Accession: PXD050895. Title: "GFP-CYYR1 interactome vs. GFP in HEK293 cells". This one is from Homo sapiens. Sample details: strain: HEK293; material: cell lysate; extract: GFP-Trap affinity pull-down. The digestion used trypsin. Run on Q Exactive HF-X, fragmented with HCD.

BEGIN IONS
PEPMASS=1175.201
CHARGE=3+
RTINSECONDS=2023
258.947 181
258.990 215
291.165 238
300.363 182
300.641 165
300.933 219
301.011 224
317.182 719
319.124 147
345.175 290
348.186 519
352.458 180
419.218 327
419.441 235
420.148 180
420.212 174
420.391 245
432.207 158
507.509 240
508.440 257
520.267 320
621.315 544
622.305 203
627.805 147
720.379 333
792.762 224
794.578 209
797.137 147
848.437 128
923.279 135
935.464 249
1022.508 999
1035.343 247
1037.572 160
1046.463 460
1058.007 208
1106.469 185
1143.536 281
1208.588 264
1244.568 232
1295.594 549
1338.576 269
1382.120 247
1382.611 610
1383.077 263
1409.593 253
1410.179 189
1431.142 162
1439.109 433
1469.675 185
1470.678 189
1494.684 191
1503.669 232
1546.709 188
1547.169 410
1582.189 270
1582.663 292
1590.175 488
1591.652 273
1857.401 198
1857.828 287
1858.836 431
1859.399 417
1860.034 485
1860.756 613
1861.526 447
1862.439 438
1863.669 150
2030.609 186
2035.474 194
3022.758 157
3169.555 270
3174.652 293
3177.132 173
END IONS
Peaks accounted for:
y3+	291.17
y4+	348.19
y5+	419.22
y6+	520.27
y7+	621.32
y8+	720.38
y9+	848.44
y10+	935.46
y11+	1022.51
y13+	1208.59
y16+	1469.68
y24++	1143.54
y26++	1244.57
y29++	1382.12
y32++	1546.71
y33++	1590.18
b4+	345.18
b5+	432.21
b28++	1338.58
y31-NH3++	1494.68
b12-NH3+	1106.47
a4+	317.18
y29++ 13C	1382.61
y16+ 13C	1470.68
Best hit: SSGISSQNSSTSDGDRSVSSQSSSSVSSQVTTAGSGK, probable, 90%
Molecular formula: C134H227N45O66
Protein: CDKN2A-interacting protein (CDKN2AIP, Q9NXV6)
Species: Homo sapiens
Measured neutral mass: 3522.581 Da